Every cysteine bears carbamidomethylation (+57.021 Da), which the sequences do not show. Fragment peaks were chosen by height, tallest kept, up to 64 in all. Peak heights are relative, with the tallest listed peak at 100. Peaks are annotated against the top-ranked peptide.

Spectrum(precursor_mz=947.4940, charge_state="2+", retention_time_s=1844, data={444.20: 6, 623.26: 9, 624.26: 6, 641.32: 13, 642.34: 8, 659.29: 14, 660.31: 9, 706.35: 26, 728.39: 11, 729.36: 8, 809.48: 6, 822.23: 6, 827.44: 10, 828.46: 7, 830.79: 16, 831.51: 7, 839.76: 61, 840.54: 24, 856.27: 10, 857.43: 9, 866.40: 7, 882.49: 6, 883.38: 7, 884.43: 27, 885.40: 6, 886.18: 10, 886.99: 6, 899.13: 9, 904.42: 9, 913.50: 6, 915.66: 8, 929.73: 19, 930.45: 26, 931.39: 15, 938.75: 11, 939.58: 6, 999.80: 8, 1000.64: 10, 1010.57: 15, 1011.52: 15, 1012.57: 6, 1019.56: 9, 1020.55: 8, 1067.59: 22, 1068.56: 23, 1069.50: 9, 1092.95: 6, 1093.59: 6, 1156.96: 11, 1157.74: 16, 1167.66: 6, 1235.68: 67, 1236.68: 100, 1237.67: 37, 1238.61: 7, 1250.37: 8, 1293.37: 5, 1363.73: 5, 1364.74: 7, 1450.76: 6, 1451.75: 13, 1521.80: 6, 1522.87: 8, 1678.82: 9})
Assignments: 728.39 [y8]; 913.50 [y11 +GGA]; 1010.57 [y12 +P]; 1067.59 [y13 +G]; 1235.68 [y15 +PA]; 1363.73 [y16 +Q]; 659.29 [b7]; 827.44 [b9 +PA]; 884.43 [b10 +G]; 1521.80 [b19]; 839.76 [b20++ +R]; 641.32 [b7-H2O]; 809.48 [b9-H2O]; 866.40 [b10-H2O]; 938.75 [precursor-H2O++]; 828.46 [b9 13C]; 885.40 [b10 13C]
First choice: ALTASSQPAGPGGAGGGLARPT (99%)
Elemental formula: C79H132N26O28
Precursor error: +1.6 ppm
Matched intensity: 33%
Cleavages seen: 8 of 21
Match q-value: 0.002
Neutral mass: 1892.973 Da
Peptide ends: one end was not made by the enzyme
Order taken from the database: A1-S6, P8-A9, G12-A14, G15-A19, P21-T22

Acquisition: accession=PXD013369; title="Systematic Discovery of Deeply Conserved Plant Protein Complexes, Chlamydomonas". The sample material stems from Chlamydomonas reinhardtii. The sample: run type: fraction series; material: whole cells; fraction: 50. Digestion protease: trypsin. Fragmented using CID. Expect fragment mass errors of up to 0.5 m/z.